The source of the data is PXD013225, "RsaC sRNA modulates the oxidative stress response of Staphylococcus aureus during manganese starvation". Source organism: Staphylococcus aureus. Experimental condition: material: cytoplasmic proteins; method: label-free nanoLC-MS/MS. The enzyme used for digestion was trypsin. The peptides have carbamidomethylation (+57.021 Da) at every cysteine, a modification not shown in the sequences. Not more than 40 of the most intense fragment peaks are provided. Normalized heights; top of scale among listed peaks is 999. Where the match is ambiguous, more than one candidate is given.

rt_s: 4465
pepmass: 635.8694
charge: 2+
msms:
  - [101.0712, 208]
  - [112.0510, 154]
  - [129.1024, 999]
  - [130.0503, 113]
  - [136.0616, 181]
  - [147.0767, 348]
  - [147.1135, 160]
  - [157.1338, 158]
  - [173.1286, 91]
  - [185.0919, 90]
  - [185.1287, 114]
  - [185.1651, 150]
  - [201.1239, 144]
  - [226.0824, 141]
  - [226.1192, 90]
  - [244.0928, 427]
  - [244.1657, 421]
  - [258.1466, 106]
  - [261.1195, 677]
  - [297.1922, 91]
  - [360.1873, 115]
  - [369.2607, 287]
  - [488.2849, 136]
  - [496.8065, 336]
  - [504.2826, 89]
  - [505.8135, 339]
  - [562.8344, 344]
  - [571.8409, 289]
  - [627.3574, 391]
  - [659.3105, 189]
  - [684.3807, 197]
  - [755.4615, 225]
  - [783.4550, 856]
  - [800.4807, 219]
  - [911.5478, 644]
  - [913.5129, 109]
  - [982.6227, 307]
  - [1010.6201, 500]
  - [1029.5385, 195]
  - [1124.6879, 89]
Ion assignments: 147.08 is y1 | 261.12 is y2 | 360.19 is y3 | 488.28 is y4 | 369.26 is b3 | 684.38 is b6 | 783.46 is b7 | 911.55 is b8 | 1010.62 is b9 | 505.81 is b9 2+ | 562.83 is b10 2+ | 130.05 is y1-NH3 | 244.09 is y2-NH3 | 496.81 is b9-H2O 2+ | 185.17 is a2 | 755.46 is a7 | 982.62 is a9 | 627.36 is precursor-NH3 2+ | 185.09 is int. PS | 101.07 is Imm-Q
Potential peptides: {"VLRPSMVKVNQ": "confident, 99%"}
Modified residues: none | Elemental formula: C55H99N17O15S | Monoisotopic mass: 1269.7227 Da | Precursor error: +1.2 ppm | Share of listed intensity explained: 62% | Backbone bonds with an ion: 6 of 10 | Observed mass: 1269.724 Da | Order not fixed by the main ion series: V1-R3, P4-M6